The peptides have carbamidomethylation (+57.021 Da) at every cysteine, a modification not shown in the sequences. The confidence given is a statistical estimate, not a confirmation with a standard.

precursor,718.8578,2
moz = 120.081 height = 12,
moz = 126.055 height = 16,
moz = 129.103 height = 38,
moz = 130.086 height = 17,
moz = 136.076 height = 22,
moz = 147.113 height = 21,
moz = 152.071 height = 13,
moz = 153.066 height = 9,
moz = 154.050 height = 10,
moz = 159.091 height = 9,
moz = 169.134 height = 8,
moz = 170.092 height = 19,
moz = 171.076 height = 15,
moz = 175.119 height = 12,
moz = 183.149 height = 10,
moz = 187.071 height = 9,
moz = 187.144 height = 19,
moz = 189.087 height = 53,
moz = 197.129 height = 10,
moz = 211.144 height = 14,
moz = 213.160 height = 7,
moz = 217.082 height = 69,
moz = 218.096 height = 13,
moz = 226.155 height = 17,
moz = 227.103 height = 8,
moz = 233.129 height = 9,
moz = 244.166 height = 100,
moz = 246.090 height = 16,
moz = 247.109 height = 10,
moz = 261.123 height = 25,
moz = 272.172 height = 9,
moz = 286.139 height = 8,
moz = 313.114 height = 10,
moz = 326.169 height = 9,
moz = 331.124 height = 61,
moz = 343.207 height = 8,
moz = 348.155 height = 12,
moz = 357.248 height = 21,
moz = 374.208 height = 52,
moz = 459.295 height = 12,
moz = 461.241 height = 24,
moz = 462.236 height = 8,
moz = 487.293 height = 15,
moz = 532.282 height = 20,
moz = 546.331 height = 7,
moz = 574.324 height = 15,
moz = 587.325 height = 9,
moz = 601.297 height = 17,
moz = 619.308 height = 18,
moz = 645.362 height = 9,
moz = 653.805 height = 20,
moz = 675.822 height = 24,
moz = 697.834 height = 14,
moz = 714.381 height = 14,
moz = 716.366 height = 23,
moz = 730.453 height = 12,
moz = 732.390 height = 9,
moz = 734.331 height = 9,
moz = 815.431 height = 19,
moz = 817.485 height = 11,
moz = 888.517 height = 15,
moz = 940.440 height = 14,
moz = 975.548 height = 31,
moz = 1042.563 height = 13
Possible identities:
- SENMSASPYLIPK: secure, 99%
Elemental formula: C63H101N15O21S
Mass error: -0.5 ppm
Matched intensity: 51%
Bonds covered: 9 of 12
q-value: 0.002
Measured neutral mass: 1435.701 Da
Peptide ends: one end was not made by the enzyme
Order not fixed by the main ion series: S1-E2, P8-L10
Peak annotations:
244.166 y2
217.082 b2
331.124 b3
189.087 a2
374.208 internal PYL
129.103 y1-H2O
975.548 y9
461.241 internal SPYL
136.076 Y immonium
147.113 y1
357.248 y3
130.086 y1-NH3
226.155 y2-H2O
487.293 internal PYLI
888.517 y8
730.453 y6
348.155 internal SPY
817.485 y7
313.114 b3-H2O

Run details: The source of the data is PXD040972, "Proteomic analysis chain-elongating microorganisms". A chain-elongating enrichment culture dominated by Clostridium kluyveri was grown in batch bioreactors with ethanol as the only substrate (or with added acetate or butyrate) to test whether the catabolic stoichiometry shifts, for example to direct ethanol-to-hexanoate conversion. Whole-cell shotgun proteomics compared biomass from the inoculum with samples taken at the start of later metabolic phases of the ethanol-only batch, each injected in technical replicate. Recorded for this sample: organism: Clostridium kluyveri-dominated enrichment culture; material: cell pellet; medium: mineral medium. Cleaved with trypsin. The peptide ions were fragmented by HCD; the mass spectrometer was Q Exactive.